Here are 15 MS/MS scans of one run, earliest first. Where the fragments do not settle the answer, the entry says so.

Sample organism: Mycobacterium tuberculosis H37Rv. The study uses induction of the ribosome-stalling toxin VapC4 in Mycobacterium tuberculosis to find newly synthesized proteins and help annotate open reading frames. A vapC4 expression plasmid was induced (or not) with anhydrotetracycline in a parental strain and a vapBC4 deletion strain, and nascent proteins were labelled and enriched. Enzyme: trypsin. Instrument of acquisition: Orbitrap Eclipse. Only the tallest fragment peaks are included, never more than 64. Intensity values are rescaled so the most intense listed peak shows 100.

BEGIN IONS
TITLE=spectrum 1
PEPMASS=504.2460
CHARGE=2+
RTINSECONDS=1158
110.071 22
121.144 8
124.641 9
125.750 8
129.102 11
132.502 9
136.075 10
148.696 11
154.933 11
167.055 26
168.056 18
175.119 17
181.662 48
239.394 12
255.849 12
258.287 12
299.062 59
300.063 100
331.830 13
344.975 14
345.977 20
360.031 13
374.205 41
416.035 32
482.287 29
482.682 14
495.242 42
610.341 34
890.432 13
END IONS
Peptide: EMHQHLGR, near certain
PTMs: none
Backbone bonds with an ion: 4 of 7
Source protein: RNA polymerase sigma factor SigB (sigB, P9WGI5)
Species: Mycobacterium tuberculosis
Precursor neutral mass: 1006.477 Da
Fragment annotation:
- 495.242: precursor-18^2
- 374.205: y6^2
- 610.341: y5
- 482.287: y4
- 110.071: immonium H
- 175.119: y1

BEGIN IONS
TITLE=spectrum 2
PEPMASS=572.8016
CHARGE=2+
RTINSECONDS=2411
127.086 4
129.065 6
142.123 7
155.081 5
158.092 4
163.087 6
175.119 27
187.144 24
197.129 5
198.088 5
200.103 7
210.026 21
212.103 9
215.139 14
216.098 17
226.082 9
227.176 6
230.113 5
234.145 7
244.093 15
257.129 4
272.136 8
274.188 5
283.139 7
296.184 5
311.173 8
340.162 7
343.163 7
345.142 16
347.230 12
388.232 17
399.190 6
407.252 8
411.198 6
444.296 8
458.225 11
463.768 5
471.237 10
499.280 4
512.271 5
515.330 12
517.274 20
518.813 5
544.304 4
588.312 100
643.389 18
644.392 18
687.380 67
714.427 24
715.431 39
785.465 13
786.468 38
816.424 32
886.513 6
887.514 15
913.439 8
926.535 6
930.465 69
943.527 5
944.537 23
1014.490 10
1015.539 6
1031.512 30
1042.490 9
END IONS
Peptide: ITNEVAEVNR, near certain
PTMs: none
Backbone bonds with an ion: 8 of 9
Source protein: GMP synthase [glutamine-hydrolyzing] (guaA, P9WMS7)
Species: Mycobacterium tuberculosis
Precursor neutral mass: 1143.589 Da
Fragment annotation:
- 588.312: y5
- 930.465: y8
- 687.380: y6
- 816.424: y7
- 1031.512: y9
- 175.119: y1
- 187.144: a2
- 517.274: y4
- 216.098: int. TN
- 388.232: y3
- 345.142: int. TNE
- 244.093: int. NE
- 215.139: b2
- 458.225: b4
- 1014.490: y9-17
- 226.082: int. NE-18
- 311.173: b3-18
- 272.136: y2-17
- 913.439: y8-17
- 343.163: int. NEV
- 197.129: b2-18
- 198.088: int. TN-18
- 158.092: y1-17
Probably co-isolated: GAAGTAAQAAVVR/2 at m/z 571.82, with b2 129.065, b3 200.103, y2 274.188, y4 444.296, y5 515.330, y6 643.389, y7 714.427, y8 785.465, y9 886.513, y10 943.527

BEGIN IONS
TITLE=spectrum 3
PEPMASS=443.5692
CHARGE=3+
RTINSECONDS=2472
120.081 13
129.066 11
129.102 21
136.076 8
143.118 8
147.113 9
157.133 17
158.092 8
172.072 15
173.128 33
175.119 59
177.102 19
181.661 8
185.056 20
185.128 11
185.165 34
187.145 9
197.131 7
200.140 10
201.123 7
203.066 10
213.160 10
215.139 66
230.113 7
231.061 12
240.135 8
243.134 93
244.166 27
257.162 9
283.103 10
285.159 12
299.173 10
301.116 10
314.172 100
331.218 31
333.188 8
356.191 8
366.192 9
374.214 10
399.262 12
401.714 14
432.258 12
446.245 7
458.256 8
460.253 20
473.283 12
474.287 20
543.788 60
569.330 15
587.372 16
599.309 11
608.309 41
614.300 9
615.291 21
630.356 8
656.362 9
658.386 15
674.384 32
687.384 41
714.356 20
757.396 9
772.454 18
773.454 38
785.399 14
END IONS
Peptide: LEGNIAVGEDRR, near certain
PTMs: none
Backbone bonds with an ion: 8 of 11
Source protein: Conserved protein (Rv1191, O05293)
Species: Mycobacterium tuberculosis
Precursor neutral mass: 1327.686 Da
Fragment annotation:
- 243.134: b2
- 215.139: a2
- 543.788: y10^2
- 175.119: y1
- 608.309: y11^2
- 331.218: y2
- 615.291: y5-17
- 714.356: y6-17
- 401.714: y7^2
- 785.399: y7-17
- 599.309: y11-18^2
- 301.116: int. EGN
- 283.103: int. EGN-18
- 299.173: int. NIA
- 366.192: y6^2
- 614.300: y5-18
- 158.092: y1-17
- 356.191: int. GNIA
- 458.256: y8^2
- 446.245: y3

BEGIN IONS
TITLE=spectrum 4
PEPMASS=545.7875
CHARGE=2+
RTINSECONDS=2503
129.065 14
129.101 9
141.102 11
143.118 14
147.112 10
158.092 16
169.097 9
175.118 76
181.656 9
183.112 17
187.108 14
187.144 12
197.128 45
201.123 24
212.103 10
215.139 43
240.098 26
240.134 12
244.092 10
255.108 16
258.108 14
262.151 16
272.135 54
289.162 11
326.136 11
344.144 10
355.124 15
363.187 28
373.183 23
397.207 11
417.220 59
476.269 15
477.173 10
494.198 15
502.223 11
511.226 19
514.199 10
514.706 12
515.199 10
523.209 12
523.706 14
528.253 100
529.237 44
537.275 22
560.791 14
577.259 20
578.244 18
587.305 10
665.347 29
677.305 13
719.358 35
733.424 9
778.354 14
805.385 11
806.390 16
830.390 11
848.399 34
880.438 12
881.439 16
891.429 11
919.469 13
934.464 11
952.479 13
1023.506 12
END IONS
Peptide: RGEIEMVTR, very likely
PTMs: none
Backbone bonds with an ion: 2 of 8
Source protein: CinA-like protein (cinA, P9WPE3)
Species: Mycobacterium tuberculosis
Precursor neutral mass: 1089.560 Da
Fragment annotation:
- 175.118: y1
- 537.275: precursor-17^2
- 158.092: y1-17
- 934.464: y8
Probably co-isolated: EVDVAPAASGAPHAAGGR/3 at m/z 544.94, with y3 289.162, b3 344.144, y7 665.347, y10 880.438

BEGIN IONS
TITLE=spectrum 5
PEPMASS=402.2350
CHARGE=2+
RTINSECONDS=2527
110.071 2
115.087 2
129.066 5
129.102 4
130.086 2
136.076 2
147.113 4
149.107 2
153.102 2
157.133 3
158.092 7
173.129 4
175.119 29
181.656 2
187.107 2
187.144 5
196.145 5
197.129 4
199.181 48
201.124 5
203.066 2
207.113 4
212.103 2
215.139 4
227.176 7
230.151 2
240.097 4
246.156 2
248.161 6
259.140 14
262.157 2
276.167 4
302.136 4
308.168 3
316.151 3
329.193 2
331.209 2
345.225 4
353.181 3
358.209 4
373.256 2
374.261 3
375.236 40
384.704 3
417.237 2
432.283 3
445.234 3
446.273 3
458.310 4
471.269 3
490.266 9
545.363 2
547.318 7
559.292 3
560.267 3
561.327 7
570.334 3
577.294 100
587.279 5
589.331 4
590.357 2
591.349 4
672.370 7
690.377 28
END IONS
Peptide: LLSDVTR, near certain
PTMs: none
Backbone bonds with an ion: 6 of 6
Source protein: Bifunctional (p)ppGpp synthase/hydrolase RelA (relA, P9WHG9)
Species: Mycobacterium tuberculosis
Precursor neutral mass: 802.455 Da
Fragment annotation:
- 577.294: y5
- 199.181: a2
- 375.236: y3
- 175.119: y1
- 690.377: y6
- 259.140: y2-17
- 490.266: y4
- 672.370: y6-18
- 158.092: y1-17
- 227.176: b2
- 201.124: int. LS
- 276.167: y2
- 173.129: int. LS-28
- 358.209: y3-17
- 302.136: int. SDV
- 560.267: y5-17
- 316.151: int. LSD
- 203.066: int. SD

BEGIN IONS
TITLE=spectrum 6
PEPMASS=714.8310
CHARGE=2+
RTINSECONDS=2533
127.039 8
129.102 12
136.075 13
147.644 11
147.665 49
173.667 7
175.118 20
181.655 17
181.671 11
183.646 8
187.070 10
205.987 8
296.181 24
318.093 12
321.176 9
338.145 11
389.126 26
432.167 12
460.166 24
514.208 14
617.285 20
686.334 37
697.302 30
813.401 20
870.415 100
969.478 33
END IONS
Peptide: ASDDAVGVPPAC[+57.0215]GGR, very likely
PTMs: carbamidomethylation on C12
Backbone bonds with an ion: 6 of 14
Source protein: N5-carboxyaminoimidazole ribonucleotide synthase (purK, P9WHL9)
Species: Mycobacterium tuberculosis
Precursor neutral mass: 1427.647 Da
Fragment annotation:
- 870.415: y9
- 969.478: y10
- 697.302: b8-18
- 389.126: b4
- 460.166: b5
- 175.118: y1
- 813.401: y8
- 617.285: y6
- 432.167: y4-17
- 318.093: int. SDD
- 187.070: int. DA

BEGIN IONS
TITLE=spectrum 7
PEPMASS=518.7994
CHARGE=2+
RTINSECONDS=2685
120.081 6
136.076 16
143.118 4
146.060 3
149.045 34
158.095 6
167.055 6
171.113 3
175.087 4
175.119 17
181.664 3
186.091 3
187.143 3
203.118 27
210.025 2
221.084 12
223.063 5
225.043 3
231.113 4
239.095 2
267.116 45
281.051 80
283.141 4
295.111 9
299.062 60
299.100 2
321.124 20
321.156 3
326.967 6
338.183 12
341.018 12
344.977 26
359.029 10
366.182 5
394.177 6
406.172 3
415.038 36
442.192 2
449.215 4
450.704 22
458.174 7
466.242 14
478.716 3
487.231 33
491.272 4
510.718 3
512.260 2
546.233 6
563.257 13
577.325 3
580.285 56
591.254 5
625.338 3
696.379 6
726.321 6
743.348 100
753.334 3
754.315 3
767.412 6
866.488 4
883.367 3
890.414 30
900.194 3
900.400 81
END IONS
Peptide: AVVAALAEHR, very likely
PTMs: none
Backbone bonds with an ion: 6 of 9
Source protein: Pyridoxal phosphate homeostasis protein (Rv2148c, P9WFQ7)
Species: Mycobacterium tuberculosis
Precursor neutral mass: 1035.584 Da
Fragment annotation:
- 175.119: y1
- 158.095: y1-17
- 767.412: y7
- 696.379: y6
- 143.118: a2
- 866.488: y8
- 625.338: y5
- 171.113: b2
- 512.260: y4

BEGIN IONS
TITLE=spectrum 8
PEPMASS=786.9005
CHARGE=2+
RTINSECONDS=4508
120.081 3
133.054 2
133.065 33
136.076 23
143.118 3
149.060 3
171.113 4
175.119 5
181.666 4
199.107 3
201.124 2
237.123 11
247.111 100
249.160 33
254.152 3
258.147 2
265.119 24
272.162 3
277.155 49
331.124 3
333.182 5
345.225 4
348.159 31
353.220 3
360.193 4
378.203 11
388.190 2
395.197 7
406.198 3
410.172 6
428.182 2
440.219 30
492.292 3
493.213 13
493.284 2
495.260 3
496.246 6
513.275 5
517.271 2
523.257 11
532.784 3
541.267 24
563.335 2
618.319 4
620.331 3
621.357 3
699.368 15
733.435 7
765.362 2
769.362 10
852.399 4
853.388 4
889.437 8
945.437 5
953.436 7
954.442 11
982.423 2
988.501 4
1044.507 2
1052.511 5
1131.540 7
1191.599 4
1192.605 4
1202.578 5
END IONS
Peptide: AVTVASVMDPGPSVDK, very likely
PTMs: none
Backbone bonds with an ion: 7 of 15
Source protein: endopeptidase La (Rv3194c, O53340)
Species: Mycobacterium tuberculosis
Precursor neutral mass: 1571.786 Da
Fragment annotation:
- 699.368: y7
- 1131.540: y11
- 1202.578: y12
- 945.437: y9
- 171.113: b2
- 272.162: b3
- 143.118: a2
- 254.152: b3-18
- 353.220: b4-18
- 1044.507: y10
Probably co-isolated: GIIHAAGITNDQLVTSM[+15.9949]TGDAVR/3 at m/z 786.07, with y1 175.119, y3 345.225, b5 492.292, b6 563.335, y6 618.319, b8 733.435, y7 765.362, y9 953.436, y10 1052.511

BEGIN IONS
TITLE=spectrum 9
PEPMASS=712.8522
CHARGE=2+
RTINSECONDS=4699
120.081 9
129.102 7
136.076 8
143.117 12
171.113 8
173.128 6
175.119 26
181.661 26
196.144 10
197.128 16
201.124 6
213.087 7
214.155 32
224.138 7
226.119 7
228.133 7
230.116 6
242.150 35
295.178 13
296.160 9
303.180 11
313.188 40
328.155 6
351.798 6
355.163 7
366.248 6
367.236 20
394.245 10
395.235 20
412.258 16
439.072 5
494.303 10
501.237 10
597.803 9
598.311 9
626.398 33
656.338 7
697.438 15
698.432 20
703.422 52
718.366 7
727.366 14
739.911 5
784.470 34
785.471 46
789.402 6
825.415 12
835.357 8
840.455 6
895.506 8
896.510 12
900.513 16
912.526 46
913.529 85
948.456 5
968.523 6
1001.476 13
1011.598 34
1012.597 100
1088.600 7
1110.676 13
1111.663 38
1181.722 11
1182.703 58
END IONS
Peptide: [+42.0106]-TSPEQLAC[+57.0215]HLAR, very likely
PTMs: acetylation on the N-terminus and carbamidomethylation on C8
Backbone bonds with an ion: 7 of 11
Source protein: Hercynine oxygenase (egtB, O69671)
Species: Mycobacterium tuberculosis
Precursor neutral mass: 1423.690 Da
Fragment annotation:
- 175.119: y1
- 727.366: y6
- 597.803: y10^2
- 213.087: b2-18
- 656.338: y5
- 840.455: y7
- 968.523: y8
- 328.155: b3
Probably co-isolated: QLAVVQSAPLIQR/2 at m/z 711.93, with b2 242.150, y2 303.180, b3 313.188, b4 412.258, y5 626.398, y6 697.438, y7 784.470, y8 912.526, y9 1011.598

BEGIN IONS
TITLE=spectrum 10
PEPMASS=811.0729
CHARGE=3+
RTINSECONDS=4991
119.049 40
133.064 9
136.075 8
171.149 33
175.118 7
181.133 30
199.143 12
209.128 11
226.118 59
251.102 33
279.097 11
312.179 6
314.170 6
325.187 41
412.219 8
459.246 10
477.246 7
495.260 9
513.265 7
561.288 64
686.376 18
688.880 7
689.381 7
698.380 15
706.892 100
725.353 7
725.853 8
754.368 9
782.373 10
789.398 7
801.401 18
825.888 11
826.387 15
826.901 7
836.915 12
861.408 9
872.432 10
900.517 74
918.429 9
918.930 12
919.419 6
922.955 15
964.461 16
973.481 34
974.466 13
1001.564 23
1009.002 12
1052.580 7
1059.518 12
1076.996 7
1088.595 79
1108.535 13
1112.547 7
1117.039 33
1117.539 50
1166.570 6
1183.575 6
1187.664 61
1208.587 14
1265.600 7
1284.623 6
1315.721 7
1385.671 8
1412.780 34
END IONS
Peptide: VVDTATTAGMRPVDIDLDPSTEK, very likely
PTMs: none
Backbone bonds with an ion: 10 of 22
Source protein: Probable acyl-CoA dehydrogenase FadE6 (fadE6, P95228)
Species: Mycobacterium tuberculosis
Precursor neutral mass: 2430.197 Da
Fragment annotation:
- 561.288: y5
- 1117.539: y21^2 iso1
- 973.481: y18^2
- 171.149: a2
- 1117.039: y21^2
- 181.133: b2-18
- 922.955: y17^2
- 1108.535: y21-17^2
- 1009.002: y19^2
- 1059.518: y20^2
- 836.915: y15^2
- 199.143: b2
- 872.432: y16^2
- 789.398: y7
- 1183.575: b12-17
- 314.170: b3
- 1166.570: y22^2
Probably co-isolated: DYSTQNASGGPSGPFYDGAVFHR/3 at m/z 810.70, with y1 175.118, b2 279.097, y2 312.179, y3 459.246, y6 686.376, y7 801.401, y8 964.461, y10 1208.587, y11 1265.600

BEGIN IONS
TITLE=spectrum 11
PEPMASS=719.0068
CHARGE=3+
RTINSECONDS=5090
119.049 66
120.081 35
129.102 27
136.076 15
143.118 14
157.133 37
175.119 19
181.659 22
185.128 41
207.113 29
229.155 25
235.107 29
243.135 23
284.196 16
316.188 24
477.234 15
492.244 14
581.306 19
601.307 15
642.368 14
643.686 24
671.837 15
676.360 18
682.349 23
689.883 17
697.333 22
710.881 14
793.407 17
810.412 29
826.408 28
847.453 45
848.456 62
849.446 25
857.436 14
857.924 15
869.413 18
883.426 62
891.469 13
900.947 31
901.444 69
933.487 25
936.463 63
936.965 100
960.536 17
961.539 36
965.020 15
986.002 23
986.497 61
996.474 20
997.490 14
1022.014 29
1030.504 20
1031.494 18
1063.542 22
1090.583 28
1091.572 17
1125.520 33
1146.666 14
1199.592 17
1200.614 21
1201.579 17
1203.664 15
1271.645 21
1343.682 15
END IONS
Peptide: DRPGDGVLGEEFGGSTTFTGR, very likely
PTMs: none
Backbone bonds with an ion: 9 of 20
Source protein: Histidinol-phosphatase (hisN, P95189)
Species: Mycobacterium tuberculosis
Precursor neutral mass: 2153.999 Da
Fragment annotation:
- 883.426: y9
- 120.081: immonium F
- 1125.520: b11
- 810.412: b8
- 826.408: y8
- 682.349: y6
- 697.333: b7
- 1030.504: y10
- 996.474: b10
- 581.306: y5
- 175.119: y1

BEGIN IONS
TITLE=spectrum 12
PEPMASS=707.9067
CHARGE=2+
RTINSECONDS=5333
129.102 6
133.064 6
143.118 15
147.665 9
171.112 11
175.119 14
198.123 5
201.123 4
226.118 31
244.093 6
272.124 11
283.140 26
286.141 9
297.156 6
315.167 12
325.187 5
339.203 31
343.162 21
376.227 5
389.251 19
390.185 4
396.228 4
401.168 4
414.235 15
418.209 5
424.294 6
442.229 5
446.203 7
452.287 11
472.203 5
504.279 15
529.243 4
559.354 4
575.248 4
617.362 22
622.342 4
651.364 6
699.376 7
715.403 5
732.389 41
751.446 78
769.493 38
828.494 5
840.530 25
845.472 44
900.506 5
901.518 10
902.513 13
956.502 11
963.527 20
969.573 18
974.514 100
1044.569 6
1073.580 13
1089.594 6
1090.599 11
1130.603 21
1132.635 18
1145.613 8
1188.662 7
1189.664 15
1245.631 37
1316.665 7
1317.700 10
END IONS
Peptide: IPQLPDPPALPTR, very likely
PTMs: none
Backbone bonds with an ion: 5 of 12
Source protein: Phenyloxazoline synthase MbtB (mbtB, P9WQ63)
Species: Mycobacterium tuberculosis
Precursor neutral mass: 1413.799 Da
Fragment annotation:
- 751.446: y7
- 339.203: b3
- 963.527: y9
- 175.119: y1
- 452.287: b4
- 651.364: y12^2
- 424.294: a4
- 376.227: y7^2
Probably co-isolated: VADGVELDIDTLR/2 at m/z 708.37, with b2 171.112, b3 286.141, b4 343.162, y3 389.251, b5 442.229, y4 504.279, y5 617.362, y6 732.389, y7 845.472, y8 974.514, y9 1073.580, y10 1130.603, y11 1245.631, y12 1316.665

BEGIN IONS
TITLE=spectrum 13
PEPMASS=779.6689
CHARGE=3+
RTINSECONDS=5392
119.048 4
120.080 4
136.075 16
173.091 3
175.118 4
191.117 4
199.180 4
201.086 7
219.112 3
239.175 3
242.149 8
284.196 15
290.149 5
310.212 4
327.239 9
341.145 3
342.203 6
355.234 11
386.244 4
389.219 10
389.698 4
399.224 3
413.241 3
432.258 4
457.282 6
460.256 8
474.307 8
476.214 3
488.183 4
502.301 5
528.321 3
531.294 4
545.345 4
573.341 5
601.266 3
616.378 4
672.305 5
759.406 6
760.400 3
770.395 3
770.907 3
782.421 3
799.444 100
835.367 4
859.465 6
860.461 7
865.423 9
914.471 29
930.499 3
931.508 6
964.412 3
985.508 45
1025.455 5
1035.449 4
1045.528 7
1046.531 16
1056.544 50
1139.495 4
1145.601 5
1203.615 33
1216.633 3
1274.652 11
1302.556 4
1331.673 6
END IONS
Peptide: AEYPDQM[+15.9949]LAYNC[+57.0215]SPSFNWK, very likely
PTMs: oxidation on M7 and carbamidomethylation on C12
Backbone bonds with an ion: 7 of 18
Source protein: Isocitrate lyase (icl, P9WKK7)
Species: Mycobacterium tuberculosis
Precursor neutral mass: 2335.985 Da
Fragment annotation:
- 136.075: immonium Y
- 865.423: y7
- 201.086: b2
- 1025.455: y8
- 120.080: immonium F
- 1139.495: y9
- 1035.449: b9
- 389.698: y6^2
- 1302.556: y10
- 173.091: a2
- 964.412: b8
Probably co-isolated: LGLAFAADPSQQLAR/2 at m/z 779.42, with y1 175.118, b3 284.196, b4 355.234, b5 502.301, b6 573.341, b8 759.406, y7 799.444, y8 914.471, y9 985.508, y10 1056.544, y11 1203.615, y12 1274.652

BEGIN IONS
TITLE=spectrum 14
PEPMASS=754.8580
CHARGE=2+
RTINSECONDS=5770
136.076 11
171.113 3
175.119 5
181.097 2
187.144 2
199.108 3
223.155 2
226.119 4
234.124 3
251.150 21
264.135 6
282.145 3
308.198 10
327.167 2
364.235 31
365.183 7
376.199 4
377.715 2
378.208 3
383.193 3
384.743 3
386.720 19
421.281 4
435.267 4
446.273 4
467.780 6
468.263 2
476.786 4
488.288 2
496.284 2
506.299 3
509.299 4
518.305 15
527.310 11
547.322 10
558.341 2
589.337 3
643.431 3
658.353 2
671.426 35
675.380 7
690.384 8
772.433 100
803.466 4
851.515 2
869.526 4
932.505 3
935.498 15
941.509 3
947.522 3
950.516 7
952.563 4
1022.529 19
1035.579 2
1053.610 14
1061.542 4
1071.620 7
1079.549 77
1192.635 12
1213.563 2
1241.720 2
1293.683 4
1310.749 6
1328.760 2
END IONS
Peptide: AM[+15.9949]IFDSVYDIYR, toss-up
Precursor neutral mass: 1507.701 Da
Fragment annotation:
- 136.076: immonium Y
- 175.119: y1
Probably co-isolated: LHLPPLPTTTIGSYPQTSAIR/3 at m/z 755.09, with b2 251.150, b3 364.235, y4 446.273, y5 547.322, b5 558.341, b6 671.426, y6 675.380, y7 772.433, b8 869.526, y8 935.498, y9 1022.529, b10 1071.620, y10 1079.549, y11 1192.635, b12 1241.720, y12 1293.683, b13 1328.760

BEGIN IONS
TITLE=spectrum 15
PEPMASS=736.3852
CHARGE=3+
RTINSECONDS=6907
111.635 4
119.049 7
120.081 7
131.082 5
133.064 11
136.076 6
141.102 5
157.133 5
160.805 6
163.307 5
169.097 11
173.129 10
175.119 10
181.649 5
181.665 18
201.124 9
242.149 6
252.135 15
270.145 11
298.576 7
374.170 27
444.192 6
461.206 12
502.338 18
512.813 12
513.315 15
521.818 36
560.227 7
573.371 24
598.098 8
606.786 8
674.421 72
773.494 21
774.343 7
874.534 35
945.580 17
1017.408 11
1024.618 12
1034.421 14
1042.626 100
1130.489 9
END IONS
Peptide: SANTPFESMSLPATVTATLLR, very likely
PTMs: none
Backbone bonds with an ion: 9 of 20
Source protein: Dihydroorotase (pyrC, P9WHL3)
Species: Mycobacterium tuberculosis
Precursor neutral mass: 2206.134 Da
Fragment annotation:
- 1042.626: y10
- 674.421: y6
- 521.818: y10^2
- 874.534: y8
- 374.170: b4
- 573.371: y5
- 773.494: y7
- 502.338: y4
- 945.580: y9
- 513.315: y10-18^2 iso1
- 252.135: int. PAT-18
- 1034.421: b10-18
- 512.813: y10-18^2
- 1024.618: y10-18
- 461.206: int. PFES
- 270.145: int. PAT
- 169.097: int. PA
- 175.119: y1
- 173.129: int. SL-28
- 201.124: int. SL
- 120.081: immonium F
- 141.102: int. PA-28
- 131.082: a2